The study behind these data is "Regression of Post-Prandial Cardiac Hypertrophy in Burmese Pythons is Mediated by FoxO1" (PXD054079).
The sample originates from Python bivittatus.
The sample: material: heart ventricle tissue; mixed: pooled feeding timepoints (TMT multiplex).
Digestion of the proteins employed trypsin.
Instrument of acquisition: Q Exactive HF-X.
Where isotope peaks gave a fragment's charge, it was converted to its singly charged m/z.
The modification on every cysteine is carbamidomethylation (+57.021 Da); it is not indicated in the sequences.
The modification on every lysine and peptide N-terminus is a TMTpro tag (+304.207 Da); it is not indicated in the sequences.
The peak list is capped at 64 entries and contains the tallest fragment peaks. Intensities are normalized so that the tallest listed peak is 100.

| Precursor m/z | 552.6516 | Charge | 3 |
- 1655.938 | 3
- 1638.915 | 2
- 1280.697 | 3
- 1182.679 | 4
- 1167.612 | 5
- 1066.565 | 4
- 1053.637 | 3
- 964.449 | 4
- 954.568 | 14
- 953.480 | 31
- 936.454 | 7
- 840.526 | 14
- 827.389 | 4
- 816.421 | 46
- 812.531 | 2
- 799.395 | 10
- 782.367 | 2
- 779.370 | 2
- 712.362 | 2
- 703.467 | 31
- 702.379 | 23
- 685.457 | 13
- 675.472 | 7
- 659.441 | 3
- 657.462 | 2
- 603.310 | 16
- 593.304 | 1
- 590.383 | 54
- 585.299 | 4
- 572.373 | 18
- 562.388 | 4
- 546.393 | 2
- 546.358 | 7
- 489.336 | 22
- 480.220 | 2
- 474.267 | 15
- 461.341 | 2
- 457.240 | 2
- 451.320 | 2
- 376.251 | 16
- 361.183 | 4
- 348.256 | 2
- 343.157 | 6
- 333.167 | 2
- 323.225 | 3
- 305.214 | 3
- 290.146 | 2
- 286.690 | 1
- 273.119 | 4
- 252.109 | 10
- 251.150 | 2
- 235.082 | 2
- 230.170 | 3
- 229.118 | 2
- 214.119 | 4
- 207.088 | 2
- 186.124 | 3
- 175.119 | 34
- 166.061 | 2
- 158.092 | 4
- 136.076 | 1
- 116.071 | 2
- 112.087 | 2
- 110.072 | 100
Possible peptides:
1) ALTIHNVELADR, probability 99%
Mods: only the fixed ones
Precursor mass error: +0.2 ppm
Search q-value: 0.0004
Measured neutral mass: 1654.933 Da
Fragment ions: imm H (110.07) | imm R-NH3 (112.09) | y1-NH3 (158.09) | y1 (175.12) | int. NV-CO (186.12) | int. NV (214.12) | int. VE (229.12) | int. IH (251.15) | int. HN (252.11) | y2-NH3 (273.12) | y2 (290.15) | intact tag (305.21) | a1 (348.26) | y3 (361.18) | b1 (376.25) | y4-NH3 (457.24) | a2 (461.34) | y4 (474.27) | int. HNVE (480.22) | b2 (489.34) | a3 (562.39) | b3-H2O (572.37) | y5-H2O (585.30) | b3 (590.38) | y5 (603.31) | a4 (675.47) | b4-H2O (685.46) | y6 (702.38) | b4 (703.47) | y7-NH3 (799.40) | a5 (812.53) | y7 (816.42) | b5 (840.53) | y8-NH3 (936.45) | y8 (953.48) | b6 (954.57) | b7 (1053.64) | y9 (1066.57) | y10 (1167.61) | b8 (1182.68) | y11 (1280.70) | p (1655.94)